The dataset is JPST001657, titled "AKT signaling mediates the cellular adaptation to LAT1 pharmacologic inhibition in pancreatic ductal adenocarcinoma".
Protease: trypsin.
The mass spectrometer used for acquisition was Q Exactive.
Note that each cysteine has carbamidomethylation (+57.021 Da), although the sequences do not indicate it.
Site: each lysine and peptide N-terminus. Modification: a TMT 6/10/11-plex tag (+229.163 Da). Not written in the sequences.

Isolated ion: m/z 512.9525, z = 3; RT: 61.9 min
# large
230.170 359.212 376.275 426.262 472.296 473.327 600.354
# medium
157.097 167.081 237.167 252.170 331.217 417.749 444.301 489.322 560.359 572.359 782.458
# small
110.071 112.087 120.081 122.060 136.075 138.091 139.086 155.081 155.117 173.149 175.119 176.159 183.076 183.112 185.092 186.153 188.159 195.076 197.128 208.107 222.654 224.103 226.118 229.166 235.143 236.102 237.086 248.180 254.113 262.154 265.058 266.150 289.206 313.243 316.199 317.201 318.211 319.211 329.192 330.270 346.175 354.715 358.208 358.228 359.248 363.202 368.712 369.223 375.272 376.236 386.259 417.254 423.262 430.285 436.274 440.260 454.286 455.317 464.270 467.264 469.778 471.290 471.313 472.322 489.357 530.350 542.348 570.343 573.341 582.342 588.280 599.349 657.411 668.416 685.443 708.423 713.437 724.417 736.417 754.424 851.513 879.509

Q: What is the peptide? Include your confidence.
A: {"EIQIS[Phospho]PSPK": 0.99}

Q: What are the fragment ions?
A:
int(PS-CO): 157.097
int(PS-H2O): 167.081
int(PS): 185.092
intact tag: 230.170
y2++: 237.167
int(S[Phospho]P): 265.058
a1: 331.217
b1: 359.212
y1-NH3: 359.248
y1: 376.275
a2: 444.301
b2-H2O: 454.286
y2-H2O: 455.317
b2: 472.296
y2: 473.327
y3-H2O: 542.348
y3: 560.359
a3: 572.359
b3-H2O: 582.342
b3: 600.354
y4: 657.411
a4: 685.443
b4: 713.437
b5-H3PO4: 782.458
b6-H3PO4: 879.509

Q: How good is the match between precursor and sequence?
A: The calculated m/z comes out at 512.9528, for an error of -0.6 ppm.

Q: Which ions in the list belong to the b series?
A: b1, b2, b3 and b4.

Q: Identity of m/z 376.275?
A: m/z 376.275 is assigned as y1, that is, the last residue (K), charge 1+.